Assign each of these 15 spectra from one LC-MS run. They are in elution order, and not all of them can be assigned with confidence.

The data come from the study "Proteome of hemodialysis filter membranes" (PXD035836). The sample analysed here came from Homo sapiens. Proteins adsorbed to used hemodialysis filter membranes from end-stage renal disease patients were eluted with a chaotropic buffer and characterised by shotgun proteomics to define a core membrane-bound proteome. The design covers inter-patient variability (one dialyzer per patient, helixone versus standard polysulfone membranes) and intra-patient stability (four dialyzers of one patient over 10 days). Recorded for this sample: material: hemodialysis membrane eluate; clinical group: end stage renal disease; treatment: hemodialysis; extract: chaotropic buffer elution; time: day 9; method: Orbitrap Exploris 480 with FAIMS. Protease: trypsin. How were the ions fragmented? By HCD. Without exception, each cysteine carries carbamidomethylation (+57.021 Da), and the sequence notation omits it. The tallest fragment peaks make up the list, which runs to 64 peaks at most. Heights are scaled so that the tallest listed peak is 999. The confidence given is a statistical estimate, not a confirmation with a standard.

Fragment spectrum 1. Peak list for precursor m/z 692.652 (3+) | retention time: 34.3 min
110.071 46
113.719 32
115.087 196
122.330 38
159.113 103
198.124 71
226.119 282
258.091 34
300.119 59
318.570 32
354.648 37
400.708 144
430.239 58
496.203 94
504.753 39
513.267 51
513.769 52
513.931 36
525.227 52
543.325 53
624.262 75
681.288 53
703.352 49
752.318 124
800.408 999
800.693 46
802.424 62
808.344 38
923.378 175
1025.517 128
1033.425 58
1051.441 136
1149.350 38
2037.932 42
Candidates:
#1 YCQEHWPFQPCLTGRP - 80%
#2 YCQEHWFPQPCLTGRP - 10%
Peaks accounted for (first sequence):
mz,ion
110.071,imm(H)
400.708,y7++
430.239,y4+
543.325,y5+
703.352,y6+
800.408,y7+

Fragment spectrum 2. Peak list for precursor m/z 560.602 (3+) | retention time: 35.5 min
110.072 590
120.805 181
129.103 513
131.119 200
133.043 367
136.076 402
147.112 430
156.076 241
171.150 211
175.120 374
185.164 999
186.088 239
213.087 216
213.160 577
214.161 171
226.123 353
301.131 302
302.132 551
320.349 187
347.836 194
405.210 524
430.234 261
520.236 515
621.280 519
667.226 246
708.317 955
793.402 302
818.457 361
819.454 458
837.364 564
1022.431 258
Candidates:
#1 VLATLCGQESTDTER - 99%
Bonds covered: 8 of 14; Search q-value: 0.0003; Taxon: Homo sapiens; Order taken from the database: V1-L2, A3-C6, G7-Q8, T13-E14
Peaks accounted for:
mz,ion
133.043,imm(C(cam))
175.120,y1+
185.164,a2+
186.088,int(GQ)
213.160,b2+
405.210,y3+
520.236,y4+
621.280,y5+
708.317,y6+
837.364,y7+
1022.431,y9+

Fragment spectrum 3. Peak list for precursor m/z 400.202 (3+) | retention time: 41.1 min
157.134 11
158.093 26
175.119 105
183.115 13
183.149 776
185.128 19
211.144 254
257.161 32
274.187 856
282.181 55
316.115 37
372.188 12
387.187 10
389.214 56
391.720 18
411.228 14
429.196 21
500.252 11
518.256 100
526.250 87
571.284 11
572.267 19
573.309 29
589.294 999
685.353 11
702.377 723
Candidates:
#1 EADLVHMEVR - 80%
#2 another sequence or form - 20%
Peaks accounted for:
mz,ion
158.093,y1-NH3+
175.119,y1+
257.161,y2-NH3+
274.187,y2+
316.115,b3+
429.196,b4+

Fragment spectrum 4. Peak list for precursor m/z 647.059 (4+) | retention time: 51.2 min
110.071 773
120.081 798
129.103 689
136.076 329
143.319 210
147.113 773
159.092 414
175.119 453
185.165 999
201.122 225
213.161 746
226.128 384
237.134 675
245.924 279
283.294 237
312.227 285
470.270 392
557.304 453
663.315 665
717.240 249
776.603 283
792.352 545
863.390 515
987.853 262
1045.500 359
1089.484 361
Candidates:
#1 VLVSVSEHTWTEQPEAESSQADR - 90%
Bonds covered: 7 of 22; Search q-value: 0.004; Taxon: Homo sapiens; Order taken from the database: V1-L2, S4-Q13, P14-E15, S18-D22
Peaks accounted for:
mz,ion
110.071,imm(H)
159.092,imm(W)
175.119,y1+
185.165,a2+
213.161,b2+
312.227,b3+
663.315,y6+
792.352,y7+
863.390,y8+
1089.484,y10+

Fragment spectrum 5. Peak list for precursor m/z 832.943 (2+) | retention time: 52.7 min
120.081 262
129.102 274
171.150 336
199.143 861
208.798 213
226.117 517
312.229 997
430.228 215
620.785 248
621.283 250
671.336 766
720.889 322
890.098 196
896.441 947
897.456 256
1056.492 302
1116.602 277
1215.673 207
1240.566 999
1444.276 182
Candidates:
#1 VVLLPSCPGAPGSPGEK - 90%
Bonds covered: 7 of 16; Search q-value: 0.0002; Taxon: Homo sapiens; Order taken from the database: P5-S6, P8-A10, P11-S13, P14-K17
Peaks accounted for:
mz,ion
129.102,y1-H2O+
171.150,a2+
199.143,b2+
226.117,int(PGA)
312.229,b3+
430.228,y4+
620.785,y13++
621.283,y13++ isotope
671.336,y7+
896.441,y10+
1056.492,y11+
1240.566,y13+

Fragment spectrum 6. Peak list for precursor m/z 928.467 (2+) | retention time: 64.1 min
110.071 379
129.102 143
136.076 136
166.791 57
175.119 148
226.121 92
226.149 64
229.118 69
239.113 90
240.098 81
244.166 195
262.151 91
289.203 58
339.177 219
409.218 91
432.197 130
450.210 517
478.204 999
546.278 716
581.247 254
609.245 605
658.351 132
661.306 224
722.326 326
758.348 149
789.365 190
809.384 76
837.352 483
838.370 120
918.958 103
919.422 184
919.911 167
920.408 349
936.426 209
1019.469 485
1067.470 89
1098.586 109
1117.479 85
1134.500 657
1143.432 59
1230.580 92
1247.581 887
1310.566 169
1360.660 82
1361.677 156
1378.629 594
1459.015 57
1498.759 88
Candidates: none found

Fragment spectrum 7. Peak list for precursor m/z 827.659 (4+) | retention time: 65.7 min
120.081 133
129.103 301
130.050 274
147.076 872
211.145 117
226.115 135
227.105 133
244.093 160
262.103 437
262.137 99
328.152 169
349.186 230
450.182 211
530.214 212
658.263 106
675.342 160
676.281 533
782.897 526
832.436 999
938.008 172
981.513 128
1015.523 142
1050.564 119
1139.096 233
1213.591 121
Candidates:
#1 KSPSDVKPLPSPDTDVPLSSVEIENPETSDQ - 60%
#2 another sequence or form - 40%
Peaks accounted for:
mz,ion
130.050,y1-NH3+
147.076,y1+
211.145,int(PL)
227.105,int(PE)
244.093,y2-H2O+
262.103,y2+
328.152,int(PET)
450.182,y4+
658.263,y6-H2O+
676.281,y6+
782.897,b15++
832.436,b16++
1015.523,b20-H2O++

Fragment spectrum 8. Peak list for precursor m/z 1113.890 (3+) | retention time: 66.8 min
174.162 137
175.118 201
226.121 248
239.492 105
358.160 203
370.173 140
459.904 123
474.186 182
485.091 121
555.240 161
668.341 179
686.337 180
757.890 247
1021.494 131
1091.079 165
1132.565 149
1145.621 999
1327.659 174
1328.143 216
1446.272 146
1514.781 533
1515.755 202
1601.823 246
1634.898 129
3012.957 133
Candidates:
#1 SQEEVLPSSTTPSPGGALSPSGQPSSSATEVVLR - 60%
#2 another sequence or form - 40%
Peaks accounted for:
mz,ion
175.118,y1+
226.121,int(QP)
358.160,int(EEV)
370.173,int(PSGQ)
474.186,b4+
555.240,b5-H2O+
686.337,b6+
757.890,y15++
1091.079,y23++
1132.565,y24-H2O++
1145.621,y11+
1327.659,y28++
1514.781,y15+
1601.823,y16+

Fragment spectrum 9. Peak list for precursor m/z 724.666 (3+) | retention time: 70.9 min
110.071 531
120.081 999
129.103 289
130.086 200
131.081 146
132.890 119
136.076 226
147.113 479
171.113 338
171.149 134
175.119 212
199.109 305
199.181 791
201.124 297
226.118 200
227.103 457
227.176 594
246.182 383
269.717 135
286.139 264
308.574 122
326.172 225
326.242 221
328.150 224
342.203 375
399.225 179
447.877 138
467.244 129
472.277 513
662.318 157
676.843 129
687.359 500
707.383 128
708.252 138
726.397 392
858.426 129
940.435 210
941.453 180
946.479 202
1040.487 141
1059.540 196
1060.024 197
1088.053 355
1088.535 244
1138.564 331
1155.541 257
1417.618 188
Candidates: unidentified

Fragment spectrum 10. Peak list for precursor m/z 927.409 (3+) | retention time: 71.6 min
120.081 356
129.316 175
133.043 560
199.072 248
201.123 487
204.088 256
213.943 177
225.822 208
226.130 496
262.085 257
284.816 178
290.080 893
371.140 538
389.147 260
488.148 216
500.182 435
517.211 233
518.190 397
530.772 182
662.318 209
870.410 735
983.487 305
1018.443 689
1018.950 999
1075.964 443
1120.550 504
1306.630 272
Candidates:
#1 EVCELNPDCDELADHIGFQEAYR - 90%
Bonds covered: 6 of 22; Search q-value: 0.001; Taxon: Homo sapiens; Order taken from the database: E1-C3, L5-N6, P7-D14, G17-R23
Peaks accounted for:
mz,ion
120.081,imm(F)
133.043,imm(C(cam))
201.123,a2+
262.085,int(CE-CO)
290.080,int(CE)
371.140,b3-H2O+
389.147,b3+
500.182,b4-H2O+
518.190,b4+
870.410,y7+
983.487,y8+
1018.443,y17++
1018.950,y17++ isotope
1120.550,y9+

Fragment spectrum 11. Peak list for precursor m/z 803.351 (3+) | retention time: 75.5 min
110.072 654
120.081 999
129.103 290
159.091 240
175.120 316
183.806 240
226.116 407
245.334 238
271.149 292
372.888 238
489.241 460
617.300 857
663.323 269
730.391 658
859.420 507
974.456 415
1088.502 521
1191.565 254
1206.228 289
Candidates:
#1 ETVGDLEAMNEMNDELQENAR - 90%
Bonds covered: 7 of 20; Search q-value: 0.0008; Taxon: Homo sapiens; Order taken from the database: E1-M12, E18-A20
Peaks accounted for:
mz,ion
175.120,y1+
489.241,y4+
617.300,y5+
730.391,y6+
859.420,y7+
974.456,y8+
1088.502,y9+

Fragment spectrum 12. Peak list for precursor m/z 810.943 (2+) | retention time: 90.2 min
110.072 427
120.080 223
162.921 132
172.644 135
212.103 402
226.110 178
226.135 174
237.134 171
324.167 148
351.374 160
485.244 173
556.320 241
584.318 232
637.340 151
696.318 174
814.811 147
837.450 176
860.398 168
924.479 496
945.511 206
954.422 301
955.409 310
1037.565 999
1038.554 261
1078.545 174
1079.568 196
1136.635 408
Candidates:
#1 FLSHVISALVSEYR - 90%
Bonds covered: 5 of 13; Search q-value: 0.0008; Taxon: Homo sapiens; Order taken from the database: F1-S3, A8-R14
Peaks accounted for:
mz,ion
110.072,imm(H)
120.080,imm(F)
237.134,int(HV)
324.167,int(SHV)
485.244,b4+
584.318,b5+
637.340,y11++
837.450,y7+
924.479,y8+
1037.565,y9+
1136.635,y10+

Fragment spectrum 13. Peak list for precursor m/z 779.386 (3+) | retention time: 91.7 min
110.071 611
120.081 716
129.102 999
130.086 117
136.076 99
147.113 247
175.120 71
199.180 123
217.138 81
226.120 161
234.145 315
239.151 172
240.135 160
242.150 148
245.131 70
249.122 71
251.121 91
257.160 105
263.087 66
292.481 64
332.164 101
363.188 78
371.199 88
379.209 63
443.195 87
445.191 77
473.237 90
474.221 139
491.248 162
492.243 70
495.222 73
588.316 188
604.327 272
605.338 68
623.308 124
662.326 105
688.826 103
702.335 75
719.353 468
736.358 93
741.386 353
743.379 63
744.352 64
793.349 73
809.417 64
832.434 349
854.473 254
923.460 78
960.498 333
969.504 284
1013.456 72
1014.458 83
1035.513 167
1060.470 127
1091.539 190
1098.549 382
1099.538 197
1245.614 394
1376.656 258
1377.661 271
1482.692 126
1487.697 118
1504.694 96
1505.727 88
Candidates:
#1 KQSLMMLQMFEDLHIQESK - 99%
Bonds covered: 15 of 18; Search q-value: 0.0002; Taxon: Homo sapiens; Order taken from the database: K1-Q2, S3-M5
Peaks accounted for:
mz,ion
110.071,imm(H)
120.081,b2-H2O++
129.102,y1-H2O+
130.086,y1-NH3+
147.113,y1+
217.138,int(LM-CO)
234.145,y2+
239.151,b2-H2O+
240.135,b2-NH3+
242.150,int(LQ)
245.131,int(LM)
257.160,b2+
263.087,int(MM)
332.164,int(SLM)
363.188,y3+
371.199,y6++
379.209,int(HIQ)
473.237,y4-H2O+
474.221,y4-NH3+
491.248,y4+
495.222,int(EDLH)
588.316,b5+
604.327,y5+
623.308,y10++
688.826,y11++
702.335,b6-NH3+
719.353,b6+
741.386,y6+
744.352,y12-NH3++
809.417,y13++
832.434,b7+
854.473,y7+
923.460,b15++
960.498,b8+
969.504,y8+
1091.539,b9+
1098.549,y9+
1245.614,y10+
1376.656,y11+
1377.661,y11+ isotope
1482.692,b12+
1487.697,y12-NH3+
1504.694,y12+

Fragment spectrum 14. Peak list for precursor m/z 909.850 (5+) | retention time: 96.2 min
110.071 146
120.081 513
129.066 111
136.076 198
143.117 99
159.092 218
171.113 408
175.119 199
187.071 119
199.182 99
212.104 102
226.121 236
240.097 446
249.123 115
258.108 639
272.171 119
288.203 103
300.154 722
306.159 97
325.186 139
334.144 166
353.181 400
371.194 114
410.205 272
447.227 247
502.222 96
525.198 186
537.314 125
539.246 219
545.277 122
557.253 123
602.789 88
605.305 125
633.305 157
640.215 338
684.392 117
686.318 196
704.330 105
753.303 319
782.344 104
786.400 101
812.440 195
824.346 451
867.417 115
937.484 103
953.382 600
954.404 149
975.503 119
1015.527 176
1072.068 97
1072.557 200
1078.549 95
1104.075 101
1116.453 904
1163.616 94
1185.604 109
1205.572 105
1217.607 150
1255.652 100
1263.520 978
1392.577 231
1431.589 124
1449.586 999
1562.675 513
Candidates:
#1 LGEFWLGNDNIHALTAQGTSELRVDLVDFEDNYQFAKYR - 90%
Bonds covered: 10 of 38; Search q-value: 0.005; Taxon: Homo sapiens; Order taken from the database: L1-G2, L6-E30, Q34-F35, A36-Y38
Peaks accounted for:
mz,ion
110.071,imm(H)
120.081,imm(F)
136.076,imm(Y)
143.117,a2+
159.092,imm(W)
171.113,b2+
175.119,y1+
300.154,b3+
447.227,b4+
537.314,y4+
545.277,y8++
602.789,y9++
605.305,a5+
633.305,b5+
812.440,y6+
975.503,y7+

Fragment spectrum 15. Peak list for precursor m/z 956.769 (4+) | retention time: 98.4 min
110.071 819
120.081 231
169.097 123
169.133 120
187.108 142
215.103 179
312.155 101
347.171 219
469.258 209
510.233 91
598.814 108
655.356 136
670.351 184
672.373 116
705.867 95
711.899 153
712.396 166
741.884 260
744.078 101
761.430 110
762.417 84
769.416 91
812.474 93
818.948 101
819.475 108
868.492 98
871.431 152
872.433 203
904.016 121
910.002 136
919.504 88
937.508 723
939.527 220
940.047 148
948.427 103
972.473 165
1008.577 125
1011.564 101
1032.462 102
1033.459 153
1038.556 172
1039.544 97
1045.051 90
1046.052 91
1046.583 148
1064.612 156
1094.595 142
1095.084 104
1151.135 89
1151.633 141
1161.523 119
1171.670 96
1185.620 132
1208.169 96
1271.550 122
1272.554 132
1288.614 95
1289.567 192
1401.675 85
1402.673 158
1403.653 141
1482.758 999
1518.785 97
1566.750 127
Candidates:
#1 VDPVNFKLLSHCLLVTLAAHLPAEFTPAVHASLDK - 90%
Bonds covered: 13 of 34; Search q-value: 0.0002; Taxon: Homo sapiens; Order taken from the database: V1-D2, V4-C12, T16-A19, H20-L21, P22-E24, P27-A28, H30-K35
Peaks accounted for:
mz,ion
110.071,imm(H)
120.081,imm(F)
169.097,int(PA)
187.108,a2+
215.103,b2+
312.155,b3+
469.258,y9++
670.351,y6+
705.867,b12++
741.884,y14++
769.416,y7+
818.948,b14++
910.002,b16-H2O++
919.504,y9-H2O+
937.508,y9+
1008.577,b9-H2O+
1038.556,y10+
1045.051,y20++
1046.583,b19++
1094.595,y21++
1151.135,y22++
1151.633,y22++ isotope
1185.620,y11+
1482.758,y14+